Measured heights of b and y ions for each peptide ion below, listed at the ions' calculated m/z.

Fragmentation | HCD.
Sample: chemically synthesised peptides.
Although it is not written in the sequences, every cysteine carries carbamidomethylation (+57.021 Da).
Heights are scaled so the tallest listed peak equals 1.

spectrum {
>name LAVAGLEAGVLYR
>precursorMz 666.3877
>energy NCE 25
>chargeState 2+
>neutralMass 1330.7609
m/z          intensidade  atribuição
======================================
175.119      0.20         y1
185.128      1.00         b2
284.197      0.61         b3
338.182      0.09         y2
355.234      0.25         b4
412.255      0.28         b5
451.266      0.14         y3
525.340      0.12         b6
574.327      0.35         y11++
607.356      0.36         y5
654.382      0.10         b7
678.393      0.40         y6
725.419      0.11         b8
807.436      0.80         y7
920.520      0.35         y8
977.541      0.86         y9
1048.579     0.61         y10
1147.647     0.15         y11
}

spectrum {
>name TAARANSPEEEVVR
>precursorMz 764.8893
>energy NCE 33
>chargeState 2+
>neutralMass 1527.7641
m/z          intensidade  atribuição
======================================
173.092      0.34         b2
175.119      1.00         y1
244.129      0.11         b3
274.187      0.13         y2
373.256      0.44         y3
400.230      0.25         b4
471.267      0.06         b5
502.298      0.43         y4
514.244      0.21         b10++
565.278      0.05         y10++
578.765      0.41         b11++
585.310      0.12         b6
628.299      0.07         b12++
631.341      0.41         y5
643.328      0.10         y11++
672.342      0.28         b7
714.365      0.07         y13++
760.384      0.05         y6
857.436      0.70         y7
898.438      0.42         b9
944.468      0.39         y8
1027.480     0.37         b10
1058.511     0.39         y9
1129.548     0.67         y10
1156.523     0.63         b11
1255.591     0.37         b12
1354.660     0.45         b13
}

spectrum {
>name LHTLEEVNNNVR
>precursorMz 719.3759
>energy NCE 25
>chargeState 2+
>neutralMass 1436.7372
m/z          intensidade  atribuição
======================================
175.119      0.06         y1
251.150      1.00         b2
352.198      0.28         b3
362.187      0.01         b6++
388.230      0.02         y3
465.282      0.06         b4
502.273      0.05         y4
594.325      0.11         b5
616.316      0.18         y5
662.834      0.42         y11++
715.385      0.14         y6
723.367      0.09         b6
822.436      0.07         b7
844.427      0.24         y7
936.479      0.02         b8
973.470      0.29         y8
1050.521     0.01         b9
1086.554     0.34         y9
1164.564     0.01         b10
1187.601     0.99         y10
1263.633     0.02         b11
}

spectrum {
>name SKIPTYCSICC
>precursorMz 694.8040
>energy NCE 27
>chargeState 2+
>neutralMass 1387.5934
m/z          intensidade  atribuição
======================================
179.048      0.42         y1
216.134      0.35         b2
329.218      0.39         b3
339.079      1.00         y2
425.710      0.01         b7++
426.271      0.03         b4
452.163      0.05         y3
469.226      0.02         b8++
525.768      0.01         b9++
527.319      0.05         b5
539.195      0.05         y4
605.783      0.03         b10++
690.382      0.14         b6
699.226      0.12         y5
850.413      0.08         b7
862.289      0.06         y6
937.445      0.11         b8
963.337      0.02         y7
1050.529     0.30         b9
1060.390     0.37         y8
1173.474     0.09         y9
1210.559     0.14         b10
}

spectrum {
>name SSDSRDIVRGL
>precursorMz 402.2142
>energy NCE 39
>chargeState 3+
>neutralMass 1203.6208
m/z          intensidade  atribuição
======================================
132.102      0.12         y1
175.071      0.22         b2
189.123      0.10         y2
290.098      0.01         b3
345.224      0.13         y3
414.756      0.03         y7++
444.293      0.34         y4
458.272      1.00         y8++
515.786      0.23         y9++
557.377      0.25         y5
559.302      0.24         y10++
648.258      0.02         b6
672.404      0.32         y6
}